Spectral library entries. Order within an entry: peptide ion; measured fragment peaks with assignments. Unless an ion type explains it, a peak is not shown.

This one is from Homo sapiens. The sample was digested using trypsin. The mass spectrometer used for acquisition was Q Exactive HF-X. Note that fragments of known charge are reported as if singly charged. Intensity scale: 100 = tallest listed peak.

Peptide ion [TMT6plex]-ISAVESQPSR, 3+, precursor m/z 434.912
101.07	9	immonium Q
102.05	18	immonium E
112.09	6	immonium R-NH3
158.09	7	y1-NH3
175.12	50	y1
230.17	100	tag ion
262.15	7	y2
315.26	8	a1
342.18	12	y3-NH3
359.20	60	y3
470.24	10	y4-NH3
473.33	26	a3
483.31	6	b3-H2O
501.32	76	b3
574.29	24	y5
600.39	34	b4
685.33	7	y6-H2O
703.34	11	y6
729.43	13	b5
Posterior probability: 99%